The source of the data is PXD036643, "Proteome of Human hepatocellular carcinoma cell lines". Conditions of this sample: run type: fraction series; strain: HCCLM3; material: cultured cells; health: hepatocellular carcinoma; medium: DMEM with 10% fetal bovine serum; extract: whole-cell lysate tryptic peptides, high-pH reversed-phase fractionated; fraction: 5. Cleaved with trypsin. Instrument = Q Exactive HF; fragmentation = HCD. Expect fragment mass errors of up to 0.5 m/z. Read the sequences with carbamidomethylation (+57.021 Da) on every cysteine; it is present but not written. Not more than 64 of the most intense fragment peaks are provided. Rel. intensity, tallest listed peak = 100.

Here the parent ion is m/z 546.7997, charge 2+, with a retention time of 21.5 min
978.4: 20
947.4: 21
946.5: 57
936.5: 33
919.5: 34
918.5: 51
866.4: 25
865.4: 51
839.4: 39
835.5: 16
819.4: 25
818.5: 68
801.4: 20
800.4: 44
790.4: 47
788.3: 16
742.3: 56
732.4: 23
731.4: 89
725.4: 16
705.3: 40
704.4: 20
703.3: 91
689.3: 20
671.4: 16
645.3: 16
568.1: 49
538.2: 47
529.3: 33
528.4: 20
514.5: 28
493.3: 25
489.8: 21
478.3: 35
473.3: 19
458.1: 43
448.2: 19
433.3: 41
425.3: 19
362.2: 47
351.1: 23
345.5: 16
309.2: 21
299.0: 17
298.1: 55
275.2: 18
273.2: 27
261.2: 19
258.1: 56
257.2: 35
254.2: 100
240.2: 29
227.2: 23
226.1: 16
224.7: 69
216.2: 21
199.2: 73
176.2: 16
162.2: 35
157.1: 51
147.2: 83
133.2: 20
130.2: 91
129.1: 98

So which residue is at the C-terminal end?
Lysine, i.e. K.

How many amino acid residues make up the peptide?
9 residues.

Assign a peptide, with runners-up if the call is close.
{"RPPPPWSQK": "99%"}

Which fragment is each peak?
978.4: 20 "?"
947.4: 21 "b8 isotope"
946.5: 57 "b8"
936.5: 33 "y8"
919.5: 34 "?"
918.5: 51 "?"
866.4: 25 "?"
865.4: 51 "?"
839.4: 39 "y7"
835.5: 16 "?"
819.4: 25 "b7 isotope"
818.5: 68 "b7"
801.4: 20 "?"
800.4: 44 "b7-H2O"
790.4: 47 "?"
788.3: 16 "?"
742.3: 56 "y6"
732.4: 23 "b6 isotope"
731.4: 89 "b6"
725.4: 16 "?"
705.3: 40 "?"
704.4: 20 "?"
703.3: 91 "?"
689.3: 20 "?"
671.4: 16 "?"
645.3: 16 "y5"
568.1: 49 "?"
538.2: 47 "prec-H2O++"
529.3: 33 "?"
528.4: 20 "?"
514.5: 28 "?"
493.3: 25 "?"
489.8: 21 "?"
478.3: 35 "?"
473.3: 19 "?"
458.1: 43 "?"
448.2: 19 "b4"
433.3: 41 "?"
425.3: 19 "?"
362.2: 47 "y3"
351.1: 23 "b3"
345.5: 16 "?"
309.2: 21 "?"
299.0: 17 "?"
298.1: 55 "?"
275.2: 18 "y2"
273.2: 27 "b5++"
261.2: 19 "?"
258.1: 56 "?"
257.2: 35 "y2-H2O"
254.2: 100 "b2"
240.2: 29 "?"
227.2: 23 "?"
226.1: 16 "a2"
224.7: 69 "?"
216.2: 21 "?"
199.2: 73 "?"
176.2: 16 "?"
162.2: 35 "?"
157.1: 51 "?"
147.2: 83 "y1"
133.2: 20 "?"
130.2: 91 "?"
129.1: 98 "a1"